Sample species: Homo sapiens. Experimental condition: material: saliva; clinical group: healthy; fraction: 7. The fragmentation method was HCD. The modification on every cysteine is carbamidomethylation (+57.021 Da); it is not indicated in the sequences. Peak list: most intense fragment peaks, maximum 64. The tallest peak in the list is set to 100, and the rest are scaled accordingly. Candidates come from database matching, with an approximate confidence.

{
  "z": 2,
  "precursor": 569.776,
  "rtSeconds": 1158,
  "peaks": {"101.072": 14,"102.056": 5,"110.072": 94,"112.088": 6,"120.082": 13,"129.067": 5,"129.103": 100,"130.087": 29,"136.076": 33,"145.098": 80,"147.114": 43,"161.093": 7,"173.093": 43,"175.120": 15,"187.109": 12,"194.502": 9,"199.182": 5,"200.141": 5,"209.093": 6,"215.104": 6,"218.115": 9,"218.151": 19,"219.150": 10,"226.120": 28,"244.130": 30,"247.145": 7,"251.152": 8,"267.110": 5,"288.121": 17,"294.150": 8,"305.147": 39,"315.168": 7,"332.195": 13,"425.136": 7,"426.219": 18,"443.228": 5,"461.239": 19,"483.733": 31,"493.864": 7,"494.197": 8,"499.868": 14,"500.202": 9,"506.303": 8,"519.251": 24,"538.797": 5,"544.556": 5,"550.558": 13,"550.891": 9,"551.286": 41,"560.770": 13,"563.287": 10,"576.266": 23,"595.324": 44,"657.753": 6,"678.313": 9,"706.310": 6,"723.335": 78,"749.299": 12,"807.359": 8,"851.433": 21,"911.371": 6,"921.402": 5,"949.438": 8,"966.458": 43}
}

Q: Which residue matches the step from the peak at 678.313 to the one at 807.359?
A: Taking the difference yields 129.046, in agreement with glutamate (E), residue mass 129.043.

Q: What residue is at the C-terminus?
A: K, lysine.

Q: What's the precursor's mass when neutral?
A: The expression (m/z − 1.00728) × 2 evaluates to 1137.537 Da.

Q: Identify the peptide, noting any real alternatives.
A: TADKFDENAK
Assignment confidence: 99%

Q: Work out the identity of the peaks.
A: 102.056: imm(E), 120.082: imm(F), 129.103: y(1)-18, 130.087: y(1)-17, 145.098: a(2), 147.114: y(1), 173.093: b(2), 200.141: y(2)-18, 218.151: y(2), 244.130: internal DK, 288.121: b(3), 315.168: y(3)-17, 332.195: y(3), 426.219: y(7)(2+), 443.228: y(4)-18, 461.239: y(4), 483.733: y(8)(2+), 519.251: y(9)(2+), 560.770: prec-18(2+), 563.287: b(5), 576.266: y(5), 678.313: b(6), 706.310: y(6)-17, 723.335: y(6), 807.359: b(7), 851.433: y(7), 921.402: b(8), 949.438: y(8)-17, 966.458: y(8)

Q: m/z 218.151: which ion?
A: The peak at m/z 218.151 is y(2): the last 2 residues (AK), charge 1+.

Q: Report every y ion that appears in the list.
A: y1, y2, y3, y4, y5, y6, y7, y8 and y9.

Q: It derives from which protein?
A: Phosphoglycerate kinase 1 (PGK1, P00558), residues 288 to 297.